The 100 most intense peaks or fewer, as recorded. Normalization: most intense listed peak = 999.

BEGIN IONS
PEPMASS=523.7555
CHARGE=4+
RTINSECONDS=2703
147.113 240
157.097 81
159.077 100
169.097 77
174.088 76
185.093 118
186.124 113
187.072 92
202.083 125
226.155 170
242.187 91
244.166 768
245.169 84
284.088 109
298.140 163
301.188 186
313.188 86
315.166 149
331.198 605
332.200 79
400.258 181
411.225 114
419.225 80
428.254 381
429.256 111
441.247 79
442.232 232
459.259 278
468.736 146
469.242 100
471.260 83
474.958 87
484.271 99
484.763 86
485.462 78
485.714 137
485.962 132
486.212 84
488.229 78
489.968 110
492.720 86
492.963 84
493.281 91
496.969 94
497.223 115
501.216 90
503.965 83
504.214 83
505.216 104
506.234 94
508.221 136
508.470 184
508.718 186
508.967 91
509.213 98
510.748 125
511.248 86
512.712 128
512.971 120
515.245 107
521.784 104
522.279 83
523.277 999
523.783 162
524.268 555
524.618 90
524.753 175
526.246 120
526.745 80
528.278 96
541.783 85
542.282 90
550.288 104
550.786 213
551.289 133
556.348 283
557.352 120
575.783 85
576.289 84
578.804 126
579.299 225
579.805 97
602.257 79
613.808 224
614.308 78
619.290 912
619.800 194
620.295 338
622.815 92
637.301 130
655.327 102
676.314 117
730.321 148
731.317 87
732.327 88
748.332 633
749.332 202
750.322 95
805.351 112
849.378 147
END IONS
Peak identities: 619.290: y5, 244.166: y2, 748.332: y6, 331.198: y3, 428.254: b4, 620.295: y5+i, 459.259: y4, 147.113: y1, 442.232: y4-NH3, 613.808: b12-NH3^2, 749.332: y6+i, 400.258: a4, 226.155: y2-H2O, 298.140: b3-NH3, 315.166: b3, 730.321: y6-H2O, 849.378: y7, 578.804: b11^2, 202.083: int NS, 185.093: int PS, 411.225: b4-NH3, 186.124: b2, 429.256: b4+i, 521.784: b10^2, 159.077: int GT, 187.072: int GE, 313.188: y3-H2O, 245.169: y2+i, 471.260: b9^2, 157.097: y3-H2O^2, 602.257: y5-NH3, 441.247: y4-H2O, 332.200: y3+i, 614.308: b12-NH3^2+i, 169.097: b2-NH3, 174.088: int NS-CO
Call: KGEIK[Carbamidomethyl]PSSGTNSTEC[Carbamidomethyl]QSPK [outside chance]
Measured neutral mass: 2090.993 Da

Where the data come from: Origin (species): Saccharomyces cerevisiae. FLAG-tagged Xrn1 interactome affinity purified from yeast, separated by SDS-PAGE, in-gel trypsin digestion, LC-MS/MS on Q Exactive. Conditions of this sample: treatment: anti-FLAG pull-down (bait Xrn1-FLAG); extract: SDS-PAGE in-gel tryptic digest. The peptides result from digestion with trypsin. Fragmentation by HCD; spectra measured on Q Exactive.